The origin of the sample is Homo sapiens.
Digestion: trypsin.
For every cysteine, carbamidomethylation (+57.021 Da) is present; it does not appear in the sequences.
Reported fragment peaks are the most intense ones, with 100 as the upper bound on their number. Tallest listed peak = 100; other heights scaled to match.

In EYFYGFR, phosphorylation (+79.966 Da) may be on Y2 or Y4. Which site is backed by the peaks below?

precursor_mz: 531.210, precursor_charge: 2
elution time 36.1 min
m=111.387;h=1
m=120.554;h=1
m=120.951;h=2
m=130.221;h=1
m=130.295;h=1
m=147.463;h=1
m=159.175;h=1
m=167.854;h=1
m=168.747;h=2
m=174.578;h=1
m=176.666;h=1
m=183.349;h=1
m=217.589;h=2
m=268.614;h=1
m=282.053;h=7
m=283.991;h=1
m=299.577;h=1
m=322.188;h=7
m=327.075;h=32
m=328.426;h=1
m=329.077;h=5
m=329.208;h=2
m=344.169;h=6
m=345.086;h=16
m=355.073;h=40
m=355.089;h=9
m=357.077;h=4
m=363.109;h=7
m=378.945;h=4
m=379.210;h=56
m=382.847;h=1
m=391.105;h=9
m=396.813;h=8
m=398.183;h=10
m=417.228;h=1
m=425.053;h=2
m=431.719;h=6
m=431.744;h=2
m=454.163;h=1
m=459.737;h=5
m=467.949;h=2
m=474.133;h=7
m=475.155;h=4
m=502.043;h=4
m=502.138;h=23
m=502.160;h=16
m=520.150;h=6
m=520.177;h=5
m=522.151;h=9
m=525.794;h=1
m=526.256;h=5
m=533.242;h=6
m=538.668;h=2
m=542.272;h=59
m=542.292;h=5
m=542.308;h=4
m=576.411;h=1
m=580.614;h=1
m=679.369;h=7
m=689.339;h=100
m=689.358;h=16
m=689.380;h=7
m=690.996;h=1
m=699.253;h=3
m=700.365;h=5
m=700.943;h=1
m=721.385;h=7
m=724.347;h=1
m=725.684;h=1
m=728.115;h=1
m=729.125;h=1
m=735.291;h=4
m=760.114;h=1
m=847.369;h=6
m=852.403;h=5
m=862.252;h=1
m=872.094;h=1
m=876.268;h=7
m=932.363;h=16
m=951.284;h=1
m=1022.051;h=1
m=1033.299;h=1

The location is Y2: EY(ph)FYGFR. For b3+ at 520.150, y4+ at 542.272 and y5+ at 689.339, Y2 gives a match and placement on Y4 gives none.

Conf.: almost certain, 99%
Annotation: 322.188 = y2+ | 345.086 = a2+ | 355.073 = b2-H2O+ | 363.109 = internal Y(ph)F-CO | 379.210 = y3+ | 391.105 = internal Y(ph)F | 502.138 = b3-H2O+ | 520.150 = b3+ | 542.272 = y4+ | 689.339 = y5+ | 932.363 = y6+